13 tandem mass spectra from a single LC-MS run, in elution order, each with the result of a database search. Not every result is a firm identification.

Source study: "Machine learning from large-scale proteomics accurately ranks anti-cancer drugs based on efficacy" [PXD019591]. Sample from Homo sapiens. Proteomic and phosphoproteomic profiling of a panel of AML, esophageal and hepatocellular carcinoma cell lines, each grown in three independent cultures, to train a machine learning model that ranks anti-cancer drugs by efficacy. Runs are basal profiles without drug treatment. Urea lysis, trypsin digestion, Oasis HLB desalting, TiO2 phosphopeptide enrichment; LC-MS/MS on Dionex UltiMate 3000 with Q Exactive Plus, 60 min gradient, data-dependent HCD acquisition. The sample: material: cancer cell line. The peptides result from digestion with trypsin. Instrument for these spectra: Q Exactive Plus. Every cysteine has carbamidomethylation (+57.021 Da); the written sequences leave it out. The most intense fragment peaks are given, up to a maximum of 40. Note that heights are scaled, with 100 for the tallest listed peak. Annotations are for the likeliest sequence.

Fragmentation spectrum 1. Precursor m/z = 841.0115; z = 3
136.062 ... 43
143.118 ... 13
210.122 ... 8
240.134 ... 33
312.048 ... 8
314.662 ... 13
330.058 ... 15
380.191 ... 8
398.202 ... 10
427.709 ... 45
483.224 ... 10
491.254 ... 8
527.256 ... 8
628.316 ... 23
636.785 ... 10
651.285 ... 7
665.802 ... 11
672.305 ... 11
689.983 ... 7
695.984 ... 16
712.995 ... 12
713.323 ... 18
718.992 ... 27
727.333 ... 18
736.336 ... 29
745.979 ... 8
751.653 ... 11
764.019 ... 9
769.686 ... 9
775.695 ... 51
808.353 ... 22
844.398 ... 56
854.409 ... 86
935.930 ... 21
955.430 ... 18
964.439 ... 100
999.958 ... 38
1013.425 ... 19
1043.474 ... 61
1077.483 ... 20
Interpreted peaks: 143.118 a2+, 240.134 b3-H3PO4+, 314.662 y6++, 398.202 b5-H3PO4+, 427.709 y8++, 483.224 y9-NH3++, 491.254 y5+, 527.256 y10++, 628.316 y6+, 727.333 y13++, 808.353 p-H3PO4+++, 844.398 y15++, 854.409 y8+, 935.930 y18-H3PO4++, 964.439 y19-H3PO4++, 999.958 y20-H3PO4++, 1013.425 y19++, 1043.474 y21-H3PO4++
Assignment: GLS[Phospho]SAGGGS[Phospho]PHREDAQPEHSASAR
Probability correct: 85%
Modified residues: phosphorylation on S3 and phosphorylation on S9

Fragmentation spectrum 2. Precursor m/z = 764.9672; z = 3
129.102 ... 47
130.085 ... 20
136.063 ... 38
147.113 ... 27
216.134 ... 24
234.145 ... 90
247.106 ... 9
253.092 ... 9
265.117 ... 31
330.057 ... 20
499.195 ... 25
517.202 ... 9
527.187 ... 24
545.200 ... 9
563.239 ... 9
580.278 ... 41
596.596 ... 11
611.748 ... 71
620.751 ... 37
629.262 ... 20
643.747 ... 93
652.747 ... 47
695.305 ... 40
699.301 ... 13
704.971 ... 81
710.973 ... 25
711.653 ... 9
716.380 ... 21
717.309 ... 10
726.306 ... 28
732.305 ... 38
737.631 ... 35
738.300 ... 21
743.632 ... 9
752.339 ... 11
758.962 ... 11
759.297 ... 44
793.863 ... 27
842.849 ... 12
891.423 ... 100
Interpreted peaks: 129.102 y1-H2O+, 130.085 y1-NH3+, 147.113 y1+, 216.134 y2-H2O+, 234.145 y2+, 253.092 internal DH, 265.117 a2+, 517.202 a4+, 527.187 b4-H2O+, 545.200 b4+, 580.278 y5+, 629.262 y16+++, 652.747 b11-H3PO4++, 695.305 y6+, 732.305 p-H3PO4+++, 743.632 p-CH4SO+++, 752.339 y14-H3PO4++, 758.962 p-H2O+++, 759.297 p-NH3+++, 891.423 y8+
Assignment: EYDHM[Oxidation]NGSRES[Phospho]PVDCSVSK
Probability correct: 80%
Lower-ranked matches: EYDHM[Oxidation]NGS[Phospho]RESPVDCSVSK (confidence 10%)
The peaks do not settle the modification site.

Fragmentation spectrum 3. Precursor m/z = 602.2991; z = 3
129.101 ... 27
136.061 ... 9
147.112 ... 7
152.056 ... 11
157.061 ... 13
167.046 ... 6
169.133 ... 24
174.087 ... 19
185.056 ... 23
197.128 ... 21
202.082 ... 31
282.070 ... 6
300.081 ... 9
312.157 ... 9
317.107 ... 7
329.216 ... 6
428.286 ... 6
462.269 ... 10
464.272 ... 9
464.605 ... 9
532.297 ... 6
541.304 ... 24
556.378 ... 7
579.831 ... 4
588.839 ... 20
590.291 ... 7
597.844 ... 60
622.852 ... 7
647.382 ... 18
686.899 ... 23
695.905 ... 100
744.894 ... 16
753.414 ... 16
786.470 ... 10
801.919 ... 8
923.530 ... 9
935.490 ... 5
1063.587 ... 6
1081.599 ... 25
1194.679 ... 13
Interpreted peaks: 129.101 y1-H2O+, 147.112 y1+, 169.133 internal PV-CO, 174.087 a2+, 185.056 b2-NH3+, 197.128 internal PV, 202.082 b2+, 300.081 b3-NH3+, 312.157 internal DPV, 317.107 b3+, 329.216 y3-H3PO4+, 428.286 y4-H3PO4+, 462.269 y8-H3PO4++, 541.304 y10-H3PO4++, 556.378 y5-H3PO4+, 590.291 y10++, 597.844 y11-H3PO4++, 647.382 y12-H3PO4++, 695.905 y13-H3PO4++, 744.894 y13++, 753.414 y14-H3PO4++, 786.470 y7-H3PO4+, 923.530 y8-H3PO4+, 1081.599 y10-H3PO4+, 1194.679 y11-H3PO4+
Assignment: NSDPVIGTHTEKVS[Phospho]LK
Probability correct: 99%
Modified residues: phosphorylation on S14

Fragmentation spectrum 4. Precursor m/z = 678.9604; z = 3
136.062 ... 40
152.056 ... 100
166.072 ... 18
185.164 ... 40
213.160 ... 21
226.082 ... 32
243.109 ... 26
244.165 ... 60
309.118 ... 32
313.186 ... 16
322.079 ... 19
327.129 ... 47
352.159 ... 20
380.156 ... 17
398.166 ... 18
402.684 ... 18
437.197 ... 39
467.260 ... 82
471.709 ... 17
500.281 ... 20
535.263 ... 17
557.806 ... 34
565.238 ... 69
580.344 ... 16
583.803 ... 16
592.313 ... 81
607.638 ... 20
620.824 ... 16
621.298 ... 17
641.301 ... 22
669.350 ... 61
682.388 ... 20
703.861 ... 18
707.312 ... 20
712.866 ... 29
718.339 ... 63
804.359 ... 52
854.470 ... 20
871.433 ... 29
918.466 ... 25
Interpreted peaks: 226.082 b2-NH3+, 243.109 b2+, 244.165 y2+, 313.186 y3-H3PO4+, 322.079 internal PGS[Phospho], 327.129 b3-NH3+, 398.166 b4-NH3+, 467.260 y5-H3PO4+, 535.263 internal PVNSH, 557.806 y11-H3PO4++, 565.238 y5+, 580.344 y6-H3PO4+, 641.301 y12-H3PO4++, 718.339 y14-H3PO4++, 804.359 b16-NH3++, 918.466 y9-H3PO4+
Assignment: QNTASPGS[Phospho]PVNSHLPGS[Phospho]PK
Probability correct: 95%
Modified residues: phosphorylation on S8 and phosphorylation on S17

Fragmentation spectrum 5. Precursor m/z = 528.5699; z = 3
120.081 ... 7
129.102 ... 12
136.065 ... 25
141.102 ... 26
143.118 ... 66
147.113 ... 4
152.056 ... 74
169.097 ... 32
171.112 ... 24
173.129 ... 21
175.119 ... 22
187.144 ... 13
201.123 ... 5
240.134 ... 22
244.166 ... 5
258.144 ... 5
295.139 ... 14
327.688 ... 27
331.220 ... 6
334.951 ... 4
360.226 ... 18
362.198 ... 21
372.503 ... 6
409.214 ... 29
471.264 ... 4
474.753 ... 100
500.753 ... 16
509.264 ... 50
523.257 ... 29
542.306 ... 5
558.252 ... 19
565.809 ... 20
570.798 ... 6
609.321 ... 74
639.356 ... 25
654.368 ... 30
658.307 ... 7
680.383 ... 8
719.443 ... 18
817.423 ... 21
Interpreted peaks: 143.118 a2+, 171.112 b2+, 175.119 y1+, 240.134 b3-H2O+, 258.144 b3+, 327.688 y5++, 331.220 y2+, 362.198 y6-H3PO4++, 474.753 y8-H3PO4++, 558.252 y9-H3PO4++, 654.368 y5+, 658.307 y11-H3PO4++
Assignment: GLSLS[Phospho]PQS[Phospho]PPERR
Probability correct: 98%
Modified residues: phosphorylation on S5 and phosphorylation on S8

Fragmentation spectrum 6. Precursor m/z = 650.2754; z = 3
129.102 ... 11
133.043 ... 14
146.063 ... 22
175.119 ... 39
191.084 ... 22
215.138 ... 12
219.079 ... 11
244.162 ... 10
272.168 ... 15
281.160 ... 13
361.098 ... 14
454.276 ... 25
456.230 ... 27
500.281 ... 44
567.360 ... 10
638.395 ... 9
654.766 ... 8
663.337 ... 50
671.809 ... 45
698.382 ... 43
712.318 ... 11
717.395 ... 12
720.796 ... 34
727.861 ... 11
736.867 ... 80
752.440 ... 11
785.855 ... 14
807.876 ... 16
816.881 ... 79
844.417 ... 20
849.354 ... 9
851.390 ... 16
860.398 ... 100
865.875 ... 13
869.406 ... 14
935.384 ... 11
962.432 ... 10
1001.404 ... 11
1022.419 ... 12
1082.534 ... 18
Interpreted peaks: 133.043 Imm-C(cam), 175.119 y1+, 191.084 a2+, 219.079 b2+, 361.098 b3-H2O+, 500.281 y4+, 663.337 y12-H3PO4++, 698.382 y6+, 712.318 y12++, 736.867 y13-H3PO4++, 785.855 y13++, 816.881 y14-H3PO4++, 860.398 y15-H3PO4++, 865.875 y14++, 935.384 b8-H2O+, 1082.534 y10-H3PO4+
Assignment: MSCFSRPSMS[Phospho]PTPLDR
Probability correct: 85%
Lower-ranked matches: MSCFSRPS[Phospho]MSPTPLDR (confidence 10%)
The peaks do not settle the modification site.
Modified residues: phosphorylation on S10

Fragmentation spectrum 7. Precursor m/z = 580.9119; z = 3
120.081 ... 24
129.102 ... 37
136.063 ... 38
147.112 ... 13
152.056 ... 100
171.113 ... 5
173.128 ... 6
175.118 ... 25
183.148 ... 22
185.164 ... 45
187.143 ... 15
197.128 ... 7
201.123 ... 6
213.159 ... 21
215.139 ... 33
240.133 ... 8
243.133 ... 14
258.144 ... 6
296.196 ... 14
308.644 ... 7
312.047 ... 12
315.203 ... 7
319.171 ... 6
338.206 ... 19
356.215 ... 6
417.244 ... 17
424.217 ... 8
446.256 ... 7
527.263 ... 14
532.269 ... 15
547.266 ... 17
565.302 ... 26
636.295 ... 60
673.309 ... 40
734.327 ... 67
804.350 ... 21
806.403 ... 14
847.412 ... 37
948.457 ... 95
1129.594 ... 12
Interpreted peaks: 120.081 Imm-F, 175.118 y1+, 308.644 y6-H3PO4++, 319.171 y3+, 527.263 b5+, 547.266 y5+, 673.309 y7-H3PO4+, 804.350 y8-H3PO4+
Assignment: FPQGPPSQMGS[Phospho]PMGSR
Probability correct: 90%
Modified residues: phosphorylation on S11

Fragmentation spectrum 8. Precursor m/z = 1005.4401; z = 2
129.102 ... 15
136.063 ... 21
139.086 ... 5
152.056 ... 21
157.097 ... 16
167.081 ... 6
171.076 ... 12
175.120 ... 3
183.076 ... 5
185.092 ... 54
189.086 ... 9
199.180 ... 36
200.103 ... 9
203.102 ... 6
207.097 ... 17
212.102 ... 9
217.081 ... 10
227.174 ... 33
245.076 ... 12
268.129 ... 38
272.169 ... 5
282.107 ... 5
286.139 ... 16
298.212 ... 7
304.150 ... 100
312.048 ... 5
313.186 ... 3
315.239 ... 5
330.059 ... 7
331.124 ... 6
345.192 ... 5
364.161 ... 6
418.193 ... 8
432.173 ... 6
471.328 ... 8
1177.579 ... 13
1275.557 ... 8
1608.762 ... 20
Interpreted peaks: 157.097 internal PS-CO, 167.081 internal PS-H2O, 185.092 internal PS, 189.086 y2-H2O+, 199.180 a2+, 200.103 internal AQ, 203.102 internal TT, 207.097 y2+, 212.102 internal NP, 217.081 internal TD, 227.174 b2+, 286.139 y3-H2O+, 298.212 b3+, 304.150 y3+, 313.186 internal IAQ, 331.124 internal TDN, 418.193 y4+, 432.173 internal TTDN, 1177.579 b10-H3PO4+, 1275.557 b10+, 1608.762 b14-H3PO4+
Assignment: IIAQFS[Phospho]KDYETTDNPST
Probability correct: 85%
Modified residues: phosphorylation on S6

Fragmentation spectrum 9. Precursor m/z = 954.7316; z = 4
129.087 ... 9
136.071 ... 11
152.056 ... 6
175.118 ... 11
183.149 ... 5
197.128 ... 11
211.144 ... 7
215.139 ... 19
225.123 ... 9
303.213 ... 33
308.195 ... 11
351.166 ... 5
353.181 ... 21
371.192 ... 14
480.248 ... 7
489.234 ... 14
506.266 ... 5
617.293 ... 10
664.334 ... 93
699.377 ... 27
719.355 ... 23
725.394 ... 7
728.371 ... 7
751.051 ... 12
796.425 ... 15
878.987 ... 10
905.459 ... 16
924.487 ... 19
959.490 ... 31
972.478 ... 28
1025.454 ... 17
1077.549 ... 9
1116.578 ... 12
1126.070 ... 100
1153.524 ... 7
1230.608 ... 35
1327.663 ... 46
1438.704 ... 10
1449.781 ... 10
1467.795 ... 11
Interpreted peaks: 175.118 y1+, 183.149 internal LP-CO, 211.144 internal LP, 215.139 a2+, 225.123 b2-H2O+, 303.213 y2+, 308.195 internal LPP, 353.181 b3-H2O+, 371.192 b3+, 480.248 y8++, 489.234 internal PLYD, 617.293 internal PLYDQ, 664.334 y12++, 699.377 y6+, 719.355 y13-H2O++, 728.371 y13++, 751.051 y20+++, 959.490 y8+, 972.478 y17++, 1077.549 y19++, 1126.070 y20++, 1230.608 y11+, 1327.663 y12+, 1438.704 y13-NH3+, 1467.795 b14-H3PO4+
Assignment: EIQISPS[Phospho]PKPHASLPPLPLYDQPPSSPYPSPDKR
Probability correct: 45%
Lower-ranked matches: EIQIS[Phospho]PSPKPHASLPPLPLYDQPPSSPYPSPDKR (confidence 35%); EIQISPSPKPHAS[Phospho]LPPLPLYDQPPSSPYPSPDKR (confidence 10%)
The peaks do not settle the modification site.

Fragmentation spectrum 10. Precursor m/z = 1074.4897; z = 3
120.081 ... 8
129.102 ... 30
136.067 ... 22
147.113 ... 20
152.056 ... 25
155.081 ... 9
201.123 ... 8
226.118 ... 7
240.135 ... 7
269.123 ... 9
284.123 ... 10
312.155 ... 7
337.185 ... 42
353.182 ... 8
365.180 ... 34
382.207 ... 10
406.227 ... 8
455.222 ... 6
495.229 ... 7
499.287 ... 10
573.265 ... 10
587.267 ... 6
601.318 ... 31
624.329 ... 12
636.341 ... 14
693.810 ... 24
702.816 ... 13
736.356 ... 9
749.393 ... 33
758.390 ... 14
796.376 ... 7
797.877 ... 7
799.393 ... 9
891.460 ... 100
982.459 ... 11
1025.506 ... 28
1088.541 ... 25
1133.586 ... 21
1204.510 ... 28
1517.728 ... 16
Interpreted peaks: 120.081 Imm-F, 129.102 y1-H2O+, 147.113 y1+, 201.123 y2-NH3+, 284.123 b3-NH3+, 382.207 b4-H2O+, 406.227 y4+, 499.287 b5+, 573.265 b9++, 636.341 b6+, 693.810 b12-H2O++, 702.816 b12++, 796.376 b7+, 982.459 b8+, 1204.510 y10+, 1517.728 b13+
Assignment: KGDVVHCWYTGTLQDGTVFDT[Phospho]NIQTSAK
Probability correct: 55%
Lower-ranked matches: KGDVVHCWYTGTLQDGT[Phospho]VFDTNIQTSAK (confidence 10%); KGDVVHCWYTGT[Phospho]LQDGTVFDTNIQTSAK (confidence 10%); KGDVVHCWYTGTLQDGTVFDTNIQTS[Phospho]AK (confidence 5%)
The peaks do not settle the modification site.

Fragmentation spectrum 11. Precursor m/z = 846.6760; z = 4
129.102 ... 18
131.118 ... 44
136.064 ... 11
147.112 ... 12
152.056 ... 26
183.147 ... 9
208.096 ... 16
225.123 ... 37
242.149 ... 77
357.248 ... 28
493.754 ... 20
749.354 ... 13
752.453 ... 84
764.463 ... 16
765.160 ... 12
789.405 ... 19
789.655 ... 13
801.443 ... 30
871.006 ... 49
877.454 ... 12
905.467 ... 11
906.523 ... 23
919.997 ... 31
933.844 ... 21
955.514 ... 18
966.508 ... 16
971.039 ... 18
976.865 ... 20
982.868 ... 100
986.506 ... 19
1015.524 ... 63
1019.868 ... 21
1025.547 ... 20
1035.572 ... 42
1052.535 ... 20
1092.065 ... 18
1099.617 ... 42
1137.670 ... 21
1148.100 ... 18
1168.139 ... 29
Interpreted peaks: 129.102 y1-H2O+, 147.112 y1+, 225.123 b2-NH3+, 242.149 b2+, 357.248 y3+, 752.453 y13-H3PO4++, 764.463 y7-H3PO4+, 801.443 y13++, 919.997 y16-H3PO4++, 955.514 y17-H3PO4++, 1137.670 y10-H3PO4+
Assignment: IQFTSLYHKEEAPAS[Phospho]PLRPLYPQIS[Phospho]PLK
Probability correct: 90%
Modified residues: phosphorylation on S15 and phosphorylation on S25

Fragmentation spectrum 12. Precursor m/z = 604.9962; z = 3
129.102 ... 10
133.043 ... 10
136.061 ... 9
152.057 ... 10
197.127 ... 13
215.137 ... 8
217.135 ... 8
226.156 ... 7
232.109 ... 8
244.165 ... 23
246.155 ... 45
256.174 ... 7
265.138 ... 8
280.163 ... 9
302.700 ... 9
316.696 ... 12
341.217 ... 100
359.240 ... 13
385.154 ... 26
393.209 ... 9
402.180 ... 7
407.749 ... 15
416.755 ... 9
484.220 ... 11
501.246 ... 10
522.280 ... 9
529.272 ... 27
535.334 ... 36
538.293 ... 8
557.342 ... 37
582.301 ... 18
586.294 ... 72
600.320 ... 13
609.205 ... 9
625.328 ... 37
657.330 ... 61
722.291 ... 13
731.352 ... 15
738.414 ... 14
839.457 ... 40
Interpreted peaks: 246.155 y2+, 256.174 b2+, 265.138 y5++, 316.696 b6-H3PO4++, 416.755 b8-H3PO4++, 522.280 b9++, 529.272 y5+, 535.334 b5-H3PO4+, 586.294 y6+, 657.330 y7+
Assignment: RVPLS[Phospho]PLSLLAGPADAR
Probability correct: 95%
Modified residues: phosphorylation on S5

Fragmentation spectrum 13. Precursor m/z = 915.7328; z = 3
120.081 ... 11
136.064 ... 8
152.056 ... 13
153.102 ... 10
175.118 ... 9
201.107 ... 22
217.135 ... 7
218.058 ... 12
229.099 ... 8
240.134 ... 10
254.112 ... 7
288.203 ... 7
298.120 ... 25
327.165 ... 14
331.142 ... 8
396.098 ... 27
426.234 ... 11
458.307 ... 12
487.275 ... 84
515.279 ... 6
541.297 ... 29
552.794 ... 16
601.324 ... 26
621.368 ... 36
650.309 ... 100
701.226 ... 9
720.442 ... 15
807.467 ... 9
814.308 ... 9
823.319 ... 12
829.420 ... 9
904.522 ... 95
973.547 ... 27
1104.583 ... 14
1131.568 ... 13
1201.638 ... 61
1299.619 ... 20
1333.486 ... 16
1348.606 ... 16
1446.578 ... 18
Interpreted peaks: 175.118 y1+, 201.107 internal PM-CO, 229.099 internal PM, 288.203 y2+, 396.098 internal PMS[Phospho], 458.307 y4+, 487.275 y9-H3PO4++, 552.794 y10-H3PO4++, 601.324 y11-H3PO4++, 621.368 y5+, 650.309 y11++, 701.226 internal PHS[Phospho]PSD, 720.442 y6+, 807.467 y7+, 823.319 b8-H3PO4+, 904.522 y8+, 973.547 y9-H3PO4+, 1104.583 y10-H3PO4+, 1201.638 y11-H3PO4+, 1299.619 y11+, 1333.486 b12+, 1348.606 b13-H3PO4+, 1446.578 b13+
Assignment: SDSTEPHS[Phospho]PSDLLPMS[Phospho]PSVYAVLR
Probability correct: 35%
Lower-ranked matches: S[Phospho]DSTEPHSPSDLLPMS[Phospho]PSVYAVLR (confidence 25%); SDS[Phospho]TEPHSPSDLLPMS[Phospho]PSVYAVLR (confidence 20%); SDST[Phospho]EPHSPSDLLPMS[Phospho]PSVYAVLR (confidence 15%)
The peaks do not settle the modification site.